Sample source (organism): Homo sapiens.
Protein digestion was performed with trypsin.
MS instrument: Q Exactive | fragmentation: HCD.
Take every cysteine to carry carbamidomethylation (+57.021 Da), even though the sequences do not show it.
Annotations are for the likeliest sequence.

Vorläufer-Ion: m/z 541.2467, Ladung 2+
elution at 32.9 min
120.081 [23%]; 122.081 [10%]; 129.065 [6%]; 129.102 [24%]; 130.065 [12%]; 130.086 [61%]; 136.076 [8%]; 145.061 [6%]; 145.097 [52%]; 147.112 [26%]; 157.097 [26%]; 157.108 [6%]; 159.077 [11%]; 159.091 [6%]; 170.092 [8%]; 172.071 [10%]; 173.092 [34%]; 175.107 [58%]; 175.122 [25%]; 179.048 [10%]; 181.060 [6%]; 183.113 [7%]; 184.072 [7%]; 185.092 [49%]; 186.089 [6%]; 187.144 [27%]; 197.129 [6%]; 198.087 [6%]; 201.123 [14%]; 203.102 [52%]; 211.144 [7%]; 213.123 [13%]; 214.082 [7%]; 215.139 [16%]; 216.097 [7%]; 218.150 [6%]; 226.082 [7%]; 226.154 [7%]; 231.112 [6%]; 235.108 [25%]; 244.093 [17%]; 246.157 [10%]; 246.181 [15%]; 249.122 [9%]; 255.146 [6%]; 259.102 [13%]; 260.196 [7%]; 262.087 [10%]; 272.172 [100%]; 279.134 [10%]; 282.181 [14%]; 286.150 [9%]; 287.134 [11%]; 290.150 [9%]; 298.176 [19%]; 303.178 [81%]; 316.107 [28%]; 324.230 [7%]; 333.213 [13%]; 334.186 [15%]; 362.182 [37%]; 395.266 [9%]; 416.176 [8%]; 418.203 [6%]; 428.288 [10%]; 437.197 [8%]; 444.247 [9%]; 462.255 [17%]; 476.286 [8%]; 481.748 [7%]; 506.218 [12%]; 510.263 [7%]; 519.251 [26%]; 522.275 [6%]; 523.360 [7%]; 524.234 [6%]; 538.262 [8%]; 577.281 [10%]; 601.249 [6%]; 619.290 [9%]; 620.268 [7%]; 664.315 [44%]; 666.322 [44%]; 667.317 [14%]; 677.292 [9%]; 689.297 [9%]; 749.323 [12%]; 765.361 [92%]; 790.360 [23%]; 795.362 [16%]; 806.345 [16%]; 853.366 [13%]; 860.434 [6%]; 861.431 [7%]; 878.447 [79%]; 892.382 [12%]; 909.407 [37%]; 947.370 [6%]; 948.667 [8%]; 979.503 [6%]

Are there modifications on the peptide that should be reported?
No.

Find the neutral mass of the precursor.
Multiplying (m/z − 1.00728) by 2 gives a neutral mass of 1080.479 Da.

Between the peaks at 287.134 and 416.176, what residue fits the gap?
The gap amounts to 129.042; the matching residue is glutamate (E) at residue mass 129.043.

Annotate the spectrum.
y1 +R = 175.122, y2 +Q = 303.178, y3 +D = 418.203, y4 +T = 519.251, y5 +F = 666.322, y6 +E = 795.362, y7 +N = 909.407, b2 +TA = 173.092, b3 +N = 287.134, b4 +E = 416.176, y1-H2O = 157.108, y2-NH3 = 286.150, y7-NH3 = 892.382, a2 = 145.097, imm(F) = 120.081

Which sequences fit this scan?
TANEFTDQR (prob. 99%)

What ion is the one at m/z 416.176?
The ion observed at m/z 416.176 is b4. It represents the first 4 residues (TANE), charge 1+.